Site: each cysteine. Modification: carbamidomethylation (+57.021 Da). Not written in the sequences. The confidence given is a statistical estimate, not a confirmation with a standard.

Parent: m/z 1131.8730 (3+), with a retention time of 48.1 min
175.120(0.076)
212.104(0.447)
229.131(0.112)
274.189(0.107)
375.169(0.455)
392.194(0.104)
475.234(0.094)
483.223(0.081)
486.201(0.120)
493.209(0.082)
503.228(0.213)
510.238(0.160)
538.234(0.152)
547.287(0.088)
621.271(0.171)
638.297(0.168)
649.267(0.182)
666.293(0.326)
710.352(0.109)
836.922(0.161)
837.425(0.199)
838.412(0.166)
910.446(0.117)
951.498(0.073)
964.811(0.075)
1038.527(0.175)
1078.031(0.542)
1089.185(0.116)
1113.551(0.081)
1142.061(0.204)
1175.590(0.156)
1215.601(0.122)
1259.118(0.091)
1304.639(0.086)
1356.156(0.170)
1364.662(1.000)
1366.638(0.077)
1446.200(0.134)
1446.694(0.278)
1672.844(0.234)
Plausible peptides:
* GAPNYYPNSFGAPEQQPSALEHSIQYSGEVR - high, 99%
Mods: none
Theoretical neutral mass: 3392.5698 Da
Precursor error: +8.1 ppm
Intensity explained: 88%
Bond coverage: 18 of 30
From protein: Catalase (CAT, P04040)
Location: 400-430
Protein's organism: Homo sapiens
Order taken from the database: G1-A2, P3-Y5, P7-N8, P13-Q16, P17-L20, S27-E29
What each peak is:
mz,ion
175.12,y1
212.10,int. PN
274.19,y2
375.17,int. PNY
475.23,a5
483.22,int. PEQQ
486.20,b5-NH3
503.23,b5
538.23,int. PNYY
547.29,y5
638.30,a6
649.27,b6-NH3
666.29,b6
710.35,y6
836.92,y15++
837.43,y15++ iso1
838.41,y7
951.50,y8
1038.53,y9
1078.03,y19++
1089.19,y29+++
1113.55,y20++
1142.06,y21++
1175.59,y10
1215.60,y22++
1259.12,y23++
1304.64,y11
1356.16,y25-NH3++
1364.66,y25++
1446.20,y26++
1446.69,y26++ iso1
1672.84,y15

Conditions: Organism of origin: Homo sapiens. Peptides were fragmented with HCD.